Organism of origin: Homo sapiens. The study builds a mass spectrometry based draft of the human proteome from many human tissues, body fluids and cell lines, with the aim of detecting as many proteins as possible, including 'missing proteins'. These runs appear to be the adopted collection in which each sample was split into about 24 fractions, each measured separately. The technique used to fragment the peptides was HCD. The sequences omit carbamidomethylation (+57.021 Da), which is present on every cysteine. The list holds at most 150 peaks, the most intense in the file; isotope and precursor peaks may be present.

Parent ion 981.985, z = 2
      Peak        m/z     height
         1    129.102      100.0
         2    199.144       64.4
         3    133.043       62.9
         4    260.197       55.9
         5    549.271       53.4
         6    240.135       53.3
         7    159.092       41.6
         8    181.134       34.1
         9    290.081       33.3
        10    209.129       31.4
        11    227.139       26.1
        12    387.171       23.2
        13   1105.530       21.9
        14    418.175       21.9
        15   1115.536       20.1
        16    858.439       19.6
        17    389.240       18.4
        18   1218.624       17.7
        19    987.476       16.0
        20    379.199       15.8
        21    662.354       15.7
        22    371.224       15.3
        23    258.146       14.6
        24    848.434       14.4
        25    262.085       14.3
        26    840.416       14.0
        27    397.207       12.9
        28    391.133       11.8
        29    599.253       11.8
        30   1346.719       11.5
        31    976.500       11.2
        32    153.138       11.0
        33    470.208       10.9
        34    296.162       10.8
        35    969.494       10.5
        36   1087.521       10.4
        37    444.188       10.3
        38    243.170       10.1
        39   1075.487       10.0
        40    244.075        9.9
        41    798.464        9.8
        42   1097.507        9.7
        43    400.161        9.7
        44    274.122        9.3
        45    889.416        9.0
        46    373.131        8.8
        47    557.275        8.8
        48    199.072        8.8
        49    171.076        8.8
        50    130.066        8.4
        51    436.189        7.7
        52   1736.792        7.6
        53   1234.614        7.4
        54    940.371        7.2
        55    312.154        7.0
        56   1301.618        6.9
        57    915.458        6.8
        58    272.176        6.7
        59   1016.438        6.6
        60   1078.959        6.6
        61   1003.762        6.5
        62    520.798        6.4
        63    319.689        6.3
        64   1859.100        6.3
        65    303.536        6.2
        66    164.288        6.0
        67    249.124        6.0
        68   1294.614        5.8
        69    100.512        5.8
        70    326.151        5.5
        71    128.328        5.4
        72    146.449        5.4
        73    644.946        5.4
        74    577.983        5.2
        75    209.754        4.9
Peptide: (+42.01)-ALCTEKLEQWLCEKL, probability 0.99
Monoisotopic mass: 1961.9591 Da | Share of listed intensity explained: 63% | Protein: Alpha-lactalbumin (LALBA, P00709) | Protein positions: 128-142 | Species: Homo sapiens | Observed mass: 1961.955 Da | Order not shown by the fragments: A1-L2, T4-E5, K14-L15
Identified fragments: 199.144 is a_2, 133.043 is immonium C(cam), 260.197 is y_2, 549.271 is y_4, 240.135 is internal-EK-H2O, 159.092 is immonium W, 290.081 is internal-CE, 209.129 is b_2-H2O, 227.139 is b_2, 387.171 is b_3, 1105.530 is y_8, 418.175 is internal-CEK, 1115.536 is b_9, 858.439 is b_7, 389.240 is y_3, 1218.624 is y_9, 987.476 is b_8, 662.354 is y_5, 371.224 is y_3-H2O, 258.146 is internal-EK, 848.434 is y_6, 262.085 is internal-CT, 599.253 is b_5-H2O, 1346.719 is y_10, 976.500 is y_7, 470.208 is b_4-H2O, 1087.521 is y_8-H2O, 444.188 is internal-EQW, 243.170 is y_2-NH3, 244.075 is internal-CT-H2O, 274.122 is internal-LC, 557.275 is internal-LEQW, 1301.618 is b_10